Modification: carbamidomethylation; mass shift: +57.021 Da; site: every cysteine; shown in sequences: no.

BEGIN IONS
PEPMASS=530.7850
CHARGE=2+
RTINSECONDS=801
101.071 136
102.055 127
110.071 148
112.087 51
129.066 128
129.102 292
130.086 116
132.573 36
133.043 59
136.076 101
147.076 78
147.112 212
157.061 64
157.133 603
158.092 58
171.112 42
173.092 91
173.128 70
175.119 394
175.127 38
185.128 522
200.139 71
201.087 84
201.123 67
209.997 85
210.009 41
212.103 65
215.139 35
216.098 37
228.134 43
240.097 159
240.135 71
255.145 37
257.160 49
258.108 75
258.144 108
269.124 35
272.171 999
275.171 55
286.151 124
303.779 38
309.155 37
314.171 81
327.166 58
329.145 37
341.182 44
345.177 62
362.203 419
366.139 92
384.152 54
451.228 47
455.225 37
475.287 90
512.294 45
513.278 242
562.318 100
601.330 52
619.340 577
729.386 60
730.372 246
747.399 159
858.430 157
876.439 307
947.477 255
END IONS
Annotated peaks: 147.112 y1+, 275.171 y2+, 362.203 y3+, 475.287 y4+, 562.318 y5+, 619.340 y6+, 747.399 y7+, 876.439 y8+, 947.477 y9+, 185.128 b2+, 314.171 b3+, 129.102 y1-H2O+, 130.086 y1-NH3+, 257.160 y2-H2O+, 258.144 y2-NH3+, 345.177 y3-NH3+, 601.330 y6-H2O+, 729.386 y7-H2O+, 730.372 y7-NH3+, 858.430 y8-H2O+, 157.133 a2+, 173.092 internal-AE-CO, 173.128 internal-SI-CO, 201.087 internal-AE, 201.123 internal-SI, 216.098 internal-SQ, 240.097 internal-EQ-H2O, 258.108 internal-EQ, 329.145 internal-AEQ, 101.071 imm(Q), 102.055 imm(E)
Candidate: LAEQGSISQK
Reliability: confident
PTMs: none
Calculated mass: 1059.5560 Da
Explained intensity: 61%
Backbone bonds with an ion: 9 of 9
Precursor neutral mass: 1059.555 Da
Order not fixed by the main ion series: none

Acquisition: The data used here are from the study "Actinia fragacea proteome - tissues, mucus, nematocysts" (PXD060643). Sample species: Actinia fragacea. Sample details: extract: SDT buffer protein extract, trypsin digest. Enzyme used for proteolysis: trypsin. Mass spectrometer Q Exactive HF, fragmentation HCD.